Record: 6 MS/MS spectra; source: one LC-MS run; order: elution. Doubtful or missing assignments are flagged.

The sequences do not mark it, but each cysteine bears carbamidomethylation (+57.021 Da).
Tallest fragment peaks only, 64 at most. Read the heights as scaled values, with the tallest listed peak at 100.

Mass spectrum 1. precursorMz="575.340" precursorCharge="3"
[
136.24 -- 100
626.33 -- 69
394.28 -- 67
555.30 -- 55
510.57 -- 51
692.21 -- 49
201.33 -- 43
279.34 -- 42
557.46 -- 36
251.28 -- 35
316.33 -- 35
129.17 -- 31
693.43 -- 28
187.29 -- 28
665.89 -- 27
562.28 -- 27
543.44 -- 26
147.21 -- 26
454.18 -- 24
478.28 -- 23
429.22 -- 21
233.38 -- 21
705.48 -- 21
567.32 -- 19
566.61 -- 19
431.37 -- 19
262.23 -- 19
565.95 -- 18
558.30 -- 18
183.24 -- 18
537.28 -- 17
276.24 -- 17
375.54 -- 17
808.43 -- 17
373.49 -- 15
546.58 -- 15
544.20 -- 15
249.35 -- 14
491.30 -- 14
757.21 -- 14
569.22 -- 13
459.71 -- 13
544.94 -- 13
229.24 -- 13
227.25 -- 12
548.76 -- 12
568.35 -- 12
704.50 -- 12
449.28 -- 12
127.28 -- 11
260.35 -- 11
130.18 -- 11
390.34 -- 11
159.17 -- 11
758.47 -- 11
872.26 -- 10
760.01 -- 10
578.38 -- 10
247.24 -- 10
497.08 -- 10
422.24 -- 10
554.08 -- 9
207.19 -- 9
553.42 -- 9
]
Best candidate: TSALGLGRAQPGELILK [0.65]
Fragment annotation:
[
136.24 -- 100 ?
626.33 -- 69 ?
394.28 -- 67 ?
555.30 -- 55 b12²⁺
510.57 -- 51 ?
692.21 -- 49 ?
201.33 -- 43 ?
279.34 -- 42 ?
557.46 -- 36 ?
251.28 -- 35 ?
316.33 -- 35 ?
129.17 -- 31 y1-H2O
693.43 -- 28 ?
187.29 -- 28 y3²⁺ or b4²⁺
665.89 -- 27 ?
562.28 -- 27 ?
543.44 -- 26 b6
147.21 -- 26 y1
454.18 -- 24 ?
478.28 -- 23 b10²⁺
429.22 -- 21 ?
233.38 -- 21 ?
705.48 -- 21 ?
567.32 -- 19 ?
566.61 -- 19 ?
431.37 -- 19 ?
262.23 -- 19 ?
565.95 -- 18 ?
558.30 -- 18 ?
183.24 -- 18 ?
537.28 -- 17 ?
276.24 -- 17 ?
375.54 -- 17 ?
808.43 -- 17 ?
373.49 -- 15 ?
546.58 -- 15 ?
544.20 -- 15 ?
249.35 -- 14 ?
491.30 -- 14 ?
757.21 -- 14 ?
569.22 -- 13 ?
459.71 -- 13 ?
544.94 -- 13 ?
229.24 -- 13 ?
227.25 -- 12 ?
548.76 -- 12 ?
568.35 -- 12 ?
704.50 -- 12 ?
449.28 -- 12 y8²⁺
127.28 -- 11 ?
260.35 -- 11 y2 or b3
130.18 -- 11 ?
390.34 -- 11 ?
159.17 -- 11 ?
758.47 -- 11 ?
872.26 -- 10 ?
760.01 -- 10 ?
578.38 -- 10 ?
247.24 -- 10 ?
497.08 -- 10 ?
422.24 -- 10 ?
554.08 -- 9 ?
207.19 -- 9 ?
553.42 -- 9 ?
]

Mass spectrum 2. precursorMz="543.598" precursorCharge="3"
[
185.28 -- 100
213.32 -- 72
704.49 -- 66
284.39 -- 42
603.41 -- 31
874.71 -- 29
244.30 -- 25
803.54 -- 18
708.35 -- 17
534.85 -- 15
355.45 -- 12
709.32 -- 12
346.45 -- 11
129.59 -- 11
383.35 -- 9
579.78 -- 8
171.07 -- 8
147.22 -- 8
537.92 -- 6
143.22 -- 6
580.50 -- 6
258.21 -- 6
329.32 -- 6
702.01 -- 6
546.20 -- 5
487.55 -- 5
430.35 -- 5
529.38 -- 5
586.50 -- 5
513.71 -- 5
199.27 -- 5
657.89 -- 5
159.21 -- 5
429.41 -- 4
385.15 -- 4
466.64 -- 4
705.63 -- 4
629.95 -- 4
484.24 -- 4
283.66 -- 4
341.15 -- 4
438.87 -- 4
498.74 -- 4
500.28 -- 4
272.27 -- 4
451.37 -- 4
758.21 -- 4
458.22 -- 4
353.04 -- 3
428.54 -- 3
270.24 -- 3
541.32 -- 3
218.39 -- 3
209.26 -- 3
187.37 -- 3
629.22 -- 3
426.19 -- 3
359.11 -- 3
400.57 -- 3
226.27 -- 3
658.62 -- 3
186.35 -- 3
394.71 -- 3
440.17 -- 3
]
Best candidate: SALTPADVPM(+15.99)EEQPK [0.90] / VLTGVAGEDAECHAAK with an M+1 precursor [0.05]
Fragment annotation, taking the likeliest candidate:
[
185.28 -- 100 ?
213.32 -- 72 ?
704.49 -- 66 ?
284.39 -- 42 ?
603.41 -- 31 ?
874.71 -- 29 y7
244.30 -- 25 y2
803.54 -- 18 ?
708.35 -- 17 ?
534.85 -- 15 ?
355.45 -- 12 b4-H2O or y3-NH3
709.32 -- 12 ?
346.45 -- 11 ?
129.59 -- 11 ?
383.35 -- 9 ?
579.78 -- 8 ?
171.07 -- 8 ?
147.22 -- 8 y1
537.92 -- 6 ?
143.22 -- 6 ?
580.50 -- 6 y10²⁺
258.21 -- 6 ?
329.32 -- 6 ?
702.01 -- 6 ?
546.20 -- 5 ?
487.55 -- 5 y8²⁺
430.35 -- 5 ?
529.38 -- 5 ?
586.50 -- 5 ?
513.71 -- 5 ?
199.27 -- 5 ?
657.89 -- 5 ?
159.21 -- 5 b2
429.41 -- 4 ?
385.15 -- 4 ?
466.64 -- 4 ?
705.63 -- 4 ?
629.95 -- 4 ?
484.24 -- 4 ?
283.66 -- 4 ?
341.15 -- 4 ?
438.87 -- 4 ?
498.74 -- 4 ?
500.28 -- 4 ?
272.27 -- 4 b3
451.37 -- 4 ?
758.21 -- 4 ?
458.22 -- 4 ?
353.04 -- 3 ?
428.54 -- 3 ?
270.24 -- 3 ?
541.32 -- 3 b6
218.39 -- 3 ?
209.26 -- 3 ?
187.37 -- 3 ?
629.22 -- 3 ?
426.19 -- 3 ?
359.11 -- 3 ?
400.57 -- 3 ?
226.27 -- 3 ?
658.62 -- 3 ?
186.35 -- 3 ?
394.71 -- 3 ?
440.17 -- 3 ?
]

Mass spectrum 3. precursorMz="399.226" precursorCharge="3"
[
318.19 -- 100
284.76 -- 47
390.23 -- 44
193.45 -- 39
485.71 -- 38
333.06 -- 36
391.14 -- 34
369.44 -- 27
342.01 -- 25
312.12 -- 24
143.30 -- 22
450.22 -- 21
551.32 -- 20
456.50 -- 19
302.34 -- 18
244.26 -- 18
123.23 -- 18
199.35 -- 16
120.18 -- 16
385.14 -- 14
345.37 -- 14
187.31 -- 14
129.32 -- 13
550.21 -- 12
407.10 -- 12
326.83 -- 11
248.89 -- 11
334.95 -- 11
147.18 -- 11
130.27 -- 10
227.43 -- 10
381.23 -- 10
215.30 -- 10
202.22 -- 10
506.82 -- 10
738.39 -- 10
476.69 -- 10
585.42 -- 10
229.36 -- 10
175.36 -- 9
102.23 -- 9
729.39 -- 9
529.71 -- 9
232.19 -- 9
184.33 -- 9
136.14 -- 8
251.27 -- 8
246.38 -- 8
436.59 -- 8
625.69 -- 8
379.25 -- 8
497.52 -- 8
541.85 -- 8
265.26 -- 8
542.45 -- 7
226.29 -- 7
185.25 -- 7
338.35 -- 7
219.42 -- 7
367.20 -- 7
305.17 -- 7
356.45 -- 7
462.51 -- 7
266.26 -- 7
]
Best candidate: LLACLQNVHK [0.90]
Fragment annotation:
[
318.19 -- 100 ?
284.76 -- 47 ?
390.23 -- 44 ?
193.45 -- 39 ?
485.71 -- 38 y8²⁺
333.06 -- 36 ?
391.14 -- 34 ?
369.44 -- 27 ?
342.01 -- 25 ?
312.12 -- 24 ?
143.30 -- 22 ?
450.22 -- 21 ?
551.32 -- 20 ?
456.50 -- 19 ?
302.34 -- 18 ?
244.26 -- 18 ?
123.23 -- 18 ?
199.35 -- 16 ?
120.18 -- 16 ?
385.14 -- 14 ?
345.37 -- 14 ?
187.31 -- 14 ?
129.32 -- 13 ?
550.21 -- 12 ?
407.10 -- 12 ?
326.83 -- 11 ?
248.89 -- 11 ?
334.95 -- 11 ?
147.18 -- 11 y1
130.27 -- 10 ?
227.43 -- 10 ?
381.23 -- 10 ?
215.30 -- 10 ?
202.22 -- 10 ?
506.82 -- 10 ?
738.39 -- 10 y6
476.69 -- 10 ?
585.42 -- 10 ?
229.36 -- 10 ?
175.36 -- 9 ?
102.23 -- 9 ?
729.39 -- 9 ?
529.71 -- 9 ?
232.19 -- 9 ?
184.33 -- 9 ?
136.14 -- 8 ?
251.27 -- 8 ?
246.38 -- 8 ?
436.59 -- 8 ?
625.69 -- 8 ?
379.25 -- 8 ?
497.52 -- 8 ?
541.85 -- 8 y9²⁺
265.26 -- 8 ?
542.45 -- 7 ?
226.29 -- 7 ?
185.25 -- 7 ?
338.35 -- 7 ?
219.42 -- 7 ?
367.20 -- 7 ?
305.17 -- 7 ?
356.45 -- 7 ?
462.51 -- 7 ?
266.26 -- 7 ?
]

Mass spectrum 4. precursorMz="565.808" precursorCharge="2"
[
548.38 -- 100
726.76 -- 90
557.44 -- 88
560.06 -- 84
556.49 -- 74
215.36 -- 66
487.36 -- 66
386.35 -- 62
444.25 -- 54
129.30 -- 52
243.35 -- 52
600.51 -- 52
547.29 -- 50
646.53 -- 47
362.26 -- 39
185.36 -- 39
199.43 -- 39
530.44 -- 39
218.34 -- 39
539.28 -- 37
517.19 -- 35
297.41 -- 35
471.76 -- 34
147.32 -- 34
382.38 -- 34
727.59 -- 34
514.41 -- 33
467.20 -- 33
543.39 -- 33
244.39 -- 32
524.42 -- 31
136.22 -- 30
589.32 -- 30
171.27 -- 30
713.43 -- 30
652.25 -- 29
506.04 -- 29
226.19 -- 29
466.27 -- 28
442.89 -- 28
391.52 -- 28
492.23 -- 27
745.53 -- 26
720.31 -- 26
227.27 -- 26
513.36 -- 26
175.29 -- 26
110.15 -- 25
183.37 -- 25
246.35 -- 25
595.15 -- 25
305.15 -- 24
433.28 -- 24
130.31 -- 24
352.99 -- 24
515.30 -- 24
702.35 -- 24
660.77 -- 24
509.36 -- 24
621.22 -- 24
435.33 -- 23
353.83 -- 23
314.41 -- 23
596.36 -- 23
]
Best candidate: ENSSLLTPAAK [0.99]
Fragment annotation:
[
548.38 -- 100 ?
726.76 -- 90 ?
557.44 -- 88 ?
560.06 -- 84 ?
556.49 -- 74 ?
215.36 -- 66 ?
487.36 -- 66 y5
386.35 -- 62 y4
444.25 -- 54 ?
129.30 -- 52 ?
243.35 -- 52 ?
600.51 -- 52 y6
547.29 -- 50 ?
646.53 -- 47 ?
362.26 -- 39 ?
185.36 -- 39 ?
199.43 -- 39 ?
530.44 -- 39 ?
218.34 -- 39 y2
539.28 -- 37 ?
517.19 -- 35 ?
297.41 -- 35 ?
471.76 -- 34 ?
147.32 -- 34 y1
382.38 -- 34 ?
727.59 -- 34 ?
514.41 -- 33 ?
467.20 -- 33 ?
543.39 -- 33 ?
244.39 -- 32 ?
524.42 -- 31 ?
136.22 -- 30 ?
589.32 -- 30 ?
171.27 -- 30 ?
713.43 -- 30 y7
652.25 -- 29 ?
506.04 -- 29 ?
226.19 -- 29 b2-H2O
466.27 -- 28 ?
442.89 -- 28 ?
391.52 -- 28 ?
492.23 -- 27 ?
745.53 -- 26 b7
720.31 -- 26 ?
227.27 -- 26 ?
513.36 -- 26 b5-H2O
175.29 -- 26 ?
110.15 -- 25 ?
183.37 -- 25 ?
246.35 -- 25 ?
595.15 -- 25 ?
305.15 -- 24 ?
433.28 -- 24 ?
130.31 -- 24 ?
352.99 -- 24 ?
515.30 -- 24 ?
702.35 -- 24 ?
660.77 -- 24 ?
509.36 -- 24 ?
621.22 -- 24 ?
435.33 -- 23 ?
353.83 -- 23 ?
314.41 -- 23 ?
596.36 -- 23 ?
]

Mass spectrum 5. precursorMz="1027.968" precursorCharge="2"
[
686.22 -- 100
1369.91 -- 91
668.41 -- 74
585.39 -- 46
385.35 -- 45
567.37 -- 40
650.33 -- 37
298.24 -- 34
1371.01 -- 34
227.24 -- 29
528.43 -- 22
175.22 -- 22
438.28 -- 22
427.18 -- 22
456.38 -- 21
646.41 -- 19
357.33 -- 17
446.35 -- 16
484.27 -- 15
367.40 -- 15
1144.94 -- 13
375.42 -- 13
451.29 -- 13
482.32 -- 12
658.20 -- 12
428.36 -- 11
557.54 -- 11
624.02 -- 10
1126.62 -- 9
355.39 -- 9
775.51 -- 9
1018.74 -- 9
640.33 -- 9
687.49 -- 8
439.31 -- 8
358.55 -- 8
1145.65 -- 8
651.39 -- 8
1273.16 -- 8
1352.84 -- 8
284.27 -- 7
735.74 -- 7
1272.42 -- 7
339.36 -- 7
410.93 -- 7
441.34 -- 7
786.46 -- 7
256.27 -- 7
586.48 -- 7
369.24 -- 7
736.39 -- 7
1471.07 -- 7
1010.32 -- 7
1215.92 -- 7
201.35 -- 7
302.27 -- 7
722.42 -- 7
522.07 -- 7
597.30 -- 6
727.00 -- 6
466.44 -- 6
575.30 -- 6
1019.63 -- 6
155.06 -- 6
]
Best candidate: TGPEAETPGASGAPGEAEAAER [0.99]
Fragment annotation:
[
686.22 -- 100 ?
1369.91 -- 91 y15
668.41 -- 74 b7-H2O
585.39 -- 46 b6
385.35 -- 45 b4
567.37 -- 40 b6-H2O
650.33 -- 37 ?
298.24 -- 34 ?
1371.01 -- 34 y15 isotope
227.24 -- 29 ?
528.43 -- 22 ?
175.22 -- 22 y1
438.28 -- 22 b5-H2O
427.18 -- 22 ?
456.38 -- 21 b5
646.41 -- 19 y6
357.33 -- 17 a4 or y3-H2O
446.35 -- 16 y4
484.27 -- 15 ?
367.40 -- 15 b4-H2O
1144.94 -- 13 ?
375.42 -- 13 y3
451.29 -- 13 ?
482.32 -- 12 ?
658.20 -- 12 ?
428.36 -- 11 ?
557.54 -- 11 a6 or y5-H2O
624.02 -- 10 ?
1126.62 -- 9 b13
355.39 -- 9 ?
775.51 -- 9 y7
1018.74 -- 9 ?
640.33 -- 9 ?
687.49 -- 8 ?
439.31 -- 8 b5-H2O isotope
358.55 -- 8 ?
1145.65 -- 8 ?
651.39 -- 8 ?
1273.16 -- 8 ?
1352.84 -- 8 y15-NH3
284.27 -- 7 ?
735.74 -- 7 ?
1272.42 -- 7 ?
339.36 -- 7 ?
410.93 -- 7 ?
441.34 -- 7 ?
786.46 -- 7 ?
256.27 -- 7 b3
586.48 -- 7 b6 isotope
369.24 -- 7 ?
736.39 -- 7 ?
1471.07 -- 7 ?
1010.32 -- 7 ?
1215.92 -- 7 ?
201.35 -- 7 ?
302.27 -- 7 ?
722.42 -- 7 ?
522.07 -- 7 ?
597.30 -- 6 ?
727.00 -- 6 y16-H2O²⁺
466.44 -- 6 ?
575.30 -- 6 y5
1019.63 -- 6 ?
155.06 -- 6 ?
]

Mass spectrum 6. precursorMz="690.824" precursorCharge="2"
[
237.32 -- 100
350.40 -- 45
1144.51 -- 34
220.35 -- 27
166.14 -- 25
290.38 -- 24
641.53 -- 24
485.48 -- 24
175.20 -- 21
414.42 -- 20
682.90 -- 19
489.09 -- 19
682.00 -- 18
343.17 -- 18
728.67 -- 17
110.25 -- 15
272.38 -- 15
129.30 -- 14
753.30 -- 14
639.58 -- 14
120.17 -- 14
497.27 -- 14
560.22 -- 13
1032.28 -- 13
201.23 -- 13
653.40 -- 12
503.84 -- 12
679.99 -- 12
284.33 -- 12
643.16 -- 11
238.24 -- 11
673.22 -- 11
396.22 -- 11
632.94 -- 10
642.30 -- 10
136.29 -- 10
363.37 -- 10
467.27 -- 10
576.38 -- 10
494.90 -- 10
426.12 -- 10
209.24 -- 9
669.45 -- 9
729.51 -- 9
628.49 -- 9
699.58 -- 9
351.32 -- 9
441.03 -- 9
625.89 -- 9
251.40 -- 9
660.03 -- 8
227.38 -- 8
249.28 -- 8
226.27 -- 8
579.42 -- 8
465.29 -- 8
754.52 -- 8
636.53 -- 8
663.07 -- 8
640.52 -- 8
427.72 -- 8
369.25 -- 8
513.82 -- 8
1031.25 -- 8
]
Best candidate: VHLFMAGGYDDR [0.99]
Fragment annotation:
[
237.32 -- 100 b2
350.40 -- 45 b3
1144.51 -- 34 y10
220.35 -- 27 ?
166.14 -- 25 ?
290.38 -- 24 y2
641.53 -- 24 y11²⁺
485.48 -- 24 ?
175.20 -- 21 y1
414.42 -- 20 ?
682.90 -- 19 ?
489.09 -- 19 ?
682.00 -- 18 precursor-H2O²⁺
343.17 -- 18 ?
728.67 -- 17 ?
110.25 -- 15 immonium H
272.38 -- 15 ?
129.30 -- 14 ?
753.30 -- 14 y7
639.58 -- 14 ?
120.17 -- 14 immonium F
497.27 -- 14 b4
560.22 -- 13 ?
1032.28 -- 13 ?
201.23 -- 13 ?
653.40 -- 12 ?
503.84 -- 12 ?
679.99 -- 12 ?
284.33 -- 12 ?
643.16 -- 11 ?
238.24 -- 11 ?
673.22 -- 11 ?
396.22 -- 11 ?
632.94 -- 10 ?
642.30 -- 10 ?
136.29 -- 10 immonium Y
363.37 -- 10 ?
467.27 -- 10 ?
576.38 -- 10 ?
494.90 -- 10 ?
426.12 -- 10 ?
209.24 -- 9 a2
669.45 -- 9 ?
729.51 -- 9 ?
628.49 -- 9 b5
699.58 -- 9 b6
351.32 -- 9 b3 isotope
441.03 -- 9 ?
625.89 -- 9 ?
251.40 -- 9 ?
660.03 -- 8 ?
227.38 -- 8 ?
249.28 -- 8 ?
226.27 -- 8 ?
579.42 -- 8 ?
465.29 -- 8 ?
754.52 -- 8 ?
636.53 -- 8 ?
663.07 -- 8 ?
640.52 -- 8 ?
427.72 -- 8 ?
369.25 -- 8 ?
513.82 -- 8 ?
1031.25 -- 8 y9
]

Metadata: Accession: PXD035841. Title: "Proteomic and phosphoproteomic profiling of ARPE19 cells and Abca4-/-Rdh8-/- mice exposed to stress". The study's record names Homo sapiens and Mus musculus. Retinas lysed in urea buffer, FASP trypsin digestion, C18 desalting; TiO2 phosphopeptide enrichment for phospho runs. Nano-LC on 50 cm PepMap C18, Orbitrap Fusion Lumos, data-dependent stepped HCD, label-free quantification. Recorded for this sample: genotype: Abca4-/-Rdh8-/- double knockout; material: retina. The protease here was trypsin. MS2 spectra: HCD, acquired on Orbitrap Fusion Lumos. Fragment tolerance: 0.5 m/z.